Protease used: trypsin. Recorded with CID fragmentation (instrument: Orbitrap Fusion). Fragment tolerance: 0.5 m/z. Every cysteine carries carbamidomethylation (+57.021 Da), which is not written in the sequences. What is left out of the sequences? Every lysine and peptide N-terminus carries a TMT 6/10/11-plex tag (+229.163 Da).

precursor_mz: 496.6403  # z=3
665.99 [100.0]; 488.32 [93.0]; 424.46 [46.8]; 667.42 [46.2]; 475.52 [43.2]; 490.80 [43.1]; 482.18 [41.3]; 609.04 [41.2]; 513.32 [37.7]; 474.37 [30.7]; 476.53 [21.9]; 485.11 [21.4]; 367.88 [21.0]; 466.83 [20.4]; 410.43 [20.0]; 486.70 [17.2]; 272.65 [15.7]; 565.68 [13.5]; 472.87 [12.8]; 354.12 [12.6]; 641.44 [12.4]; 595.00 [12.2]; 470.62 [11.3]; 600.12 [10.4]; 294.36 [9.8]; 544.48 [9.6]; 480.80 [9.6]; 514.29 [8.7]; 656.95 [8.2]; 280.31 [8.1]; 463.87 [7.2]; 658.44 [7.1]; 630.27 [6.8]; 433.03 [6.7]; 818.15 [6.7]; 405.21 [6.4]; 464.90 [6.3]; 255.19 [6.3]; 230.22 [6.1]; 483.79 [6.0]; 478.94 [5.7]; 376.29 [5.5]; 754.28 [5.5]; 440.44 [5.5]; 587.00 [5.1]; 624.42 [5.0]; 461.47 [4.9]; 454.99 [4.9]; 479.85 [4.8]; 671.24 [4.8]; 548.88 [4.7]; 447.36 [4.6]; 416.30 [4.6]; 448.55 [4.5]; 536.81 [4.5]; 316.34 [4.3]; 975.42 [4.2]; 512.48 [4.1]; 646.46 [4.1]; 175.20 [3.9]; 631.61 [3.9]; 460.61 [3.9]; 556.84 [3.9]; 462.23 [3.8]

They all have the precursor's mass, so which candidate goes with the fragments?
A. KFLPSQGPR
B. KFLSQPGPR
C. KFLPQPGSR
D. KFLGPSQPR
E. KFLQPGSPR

E
Matching b and y ions: 12 for A, 10 for B, 13 for C, 11 for D and 16 for E.

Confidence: almost certain
Peaks accounted for:
y1: 175.20
y2-NH3: 255.19
b1++: 294.36
b2++: 367.88
y4: 416.30
b3++: 424.46
b4++: 488.32
precursor-H2O+++: 490.80
y5: 513.32
y5 isotope: 514.29
b6++: 565.68
b7-H2O++: 600.12
b7++: 609.04
y6: 641.44